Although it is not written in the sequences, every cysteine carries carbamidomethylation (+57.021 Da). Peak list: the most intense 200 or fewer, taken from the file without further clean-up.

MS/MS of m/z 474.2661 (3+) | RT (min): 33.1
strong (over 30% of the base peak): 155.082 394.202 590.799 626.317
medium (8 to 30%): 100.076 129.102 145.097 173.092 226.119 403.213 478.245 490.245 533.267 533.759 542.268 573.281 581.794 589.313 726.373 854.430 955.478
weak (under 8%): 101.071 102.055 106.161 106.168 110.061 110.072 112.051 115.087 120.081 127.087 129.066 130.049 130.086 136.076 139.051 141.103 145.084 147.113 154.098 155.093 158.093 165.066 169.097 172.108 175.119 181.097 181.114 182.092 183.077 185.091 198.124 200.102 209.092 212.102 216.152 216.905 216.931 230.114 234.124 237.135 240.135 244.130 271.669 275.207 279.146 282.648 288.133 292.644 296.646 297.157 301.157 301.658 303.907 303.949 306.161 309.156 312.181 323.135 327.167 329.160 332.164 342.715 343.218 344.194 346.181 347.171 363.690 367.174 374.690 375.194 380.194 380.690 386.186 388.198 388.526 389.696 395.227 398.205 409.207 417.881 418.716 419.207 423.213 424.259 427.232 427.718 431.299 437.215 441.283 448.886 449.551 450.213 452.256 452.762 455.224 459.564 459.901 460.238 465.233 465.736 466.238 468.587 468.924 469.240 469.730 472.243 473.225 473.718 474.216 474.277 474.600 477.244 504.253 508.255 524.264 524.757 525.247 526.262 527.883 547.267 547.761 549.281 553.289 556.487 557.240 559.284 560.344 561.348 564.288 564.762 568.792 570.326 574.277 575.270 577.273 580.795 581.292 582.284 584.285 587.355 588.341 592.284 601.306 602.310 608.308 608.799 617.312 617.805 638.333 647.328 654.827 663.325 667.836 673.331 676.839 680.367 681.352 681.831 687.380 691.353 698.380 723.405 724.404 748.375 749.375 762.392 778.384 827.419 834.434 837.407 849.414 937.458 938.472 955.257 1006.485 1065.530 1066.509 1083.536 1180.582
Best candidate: KQALEQYEGVKK (fairly high, 90%)
Elemental formula: C63H105N17O20 | Calculated monoisotopic mass: 1419.7722 Da | Share of listed intensity explained: 7% | From protein: Switch-associated protein 70 (Swap70, Q6A028) | Position in protein: 511-522 | Organism: Mus musculus | Precursor neutral mass: 1419.776 Da | Order not shown by the fragments: K1-L4
Explained peaks: y1-H2O 129.10, imm Y 136.08, b2-H2O++ 120.08, imm Q 101.07, y4 431.30, y5 560.34, imm E 102.06, y6 723.41, b9++ 524.26, b5 570.33, y2 275.21, y1 147.11, b4 441.28, b6 698.38, b2-NH3 240.14, y1-NH3 130.09, b6-NH3 681.35, y7-NH3 834.43, y11-NH3++ 638.33, y5-H2O++ 271.67, prec-NH3+++ M+1 468.92, b4-NH3 424.26, y6 M+1 724.40, y5 M+1 561.35, y4++ 216.15, prec-NH3+++ 468.59
Likely interfering peptide: ATAPQTQHVSPMR/3 at m/z 475.24, with b2 173.09, y1 175.12, b3 244.13, y2 306.16, y3 403.21, b5 469.24, y4 490.25, y5 589.31, y6 726.37, y7 854.43, y8 955.48, y9 1083.54

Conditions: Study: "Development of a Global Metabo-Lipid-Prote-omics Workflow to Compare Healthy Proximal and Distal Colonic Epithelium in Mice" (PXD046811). Sample source (organism): Mus musculus. The sample: genotype: wild type; health: healthy. Digested with trypsin. How were the spectra acquired? On Q Exactive HF-X, using HCD.